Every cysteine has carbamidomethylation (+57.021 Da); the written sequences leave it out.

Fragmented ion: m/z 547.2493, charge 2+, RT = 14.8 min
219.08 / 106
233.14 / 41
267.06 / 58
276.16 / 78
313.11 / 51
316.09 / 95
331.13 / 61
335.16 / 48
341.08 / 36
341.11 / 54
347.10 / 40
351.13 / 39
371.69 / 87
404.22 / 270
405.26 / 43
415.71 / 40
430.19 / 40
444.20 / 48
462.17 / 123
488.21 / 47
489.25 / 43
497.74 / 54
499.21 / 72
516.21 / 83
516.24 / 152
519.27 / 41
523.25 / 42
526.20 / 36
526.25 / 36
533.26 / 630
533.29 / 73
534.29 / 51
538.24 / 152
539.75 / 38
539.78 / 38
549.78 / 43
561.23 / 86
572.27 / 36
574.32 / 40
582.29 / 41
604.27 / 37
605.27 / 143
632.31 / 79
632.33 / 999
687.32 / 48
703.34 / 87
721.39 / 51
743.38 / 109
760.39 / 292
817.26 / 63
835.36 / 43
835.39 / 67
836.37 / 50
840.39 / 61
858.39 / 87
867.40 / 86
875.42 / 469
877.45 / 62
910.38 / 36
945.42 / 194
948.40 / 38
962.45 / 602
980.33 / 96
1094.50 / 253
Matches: {"MSDQVEQTR": "very high, 99%"}
Elemental formula: C42H72N14O18S
Calculated monoisotopic mass: 1092.4870 Da
Bond coverage: 7 of 8
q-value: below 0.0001
Protein match: PiuB-related membrane protein (CCNA_03616, A0A0H3CDU1)
Position in protein: 329-337
Organism: Caulobacter vibrioides
Measured neutral mass: 1092.484 Da
Peptide ends: one end was not made by the enzyme
Order not fixed by the main ion series: T8-R9
Fragment ions: {"y_5": 632.33, "y_4": 533.26, "y_8": 962.45, "y_7": 875.42, "y_6": 760.39, "y_3": 404.22, "y_8-NH3": 945.42, "prec-H2O^2": 538.24, "y_4-NH3": 516.24, "b_4": 462.17, "y_6-NH3": 743.38, "b_2": 219.08, "b_3-H2O": 316.09, "y_6-H2O^2": 371.69, "y_7-NH3": 858.39, "b_5": 561.23, "y_2": 276.16, "SDQV internal": 430.19}

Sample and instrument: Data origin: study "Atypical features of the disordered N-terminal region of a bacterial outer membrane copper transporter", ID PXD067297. The sample was taken from Caulobacter vibrioides NA1000. Proteins were proteolysed with trypsin. MS/MS acquired on timsTOF Pro.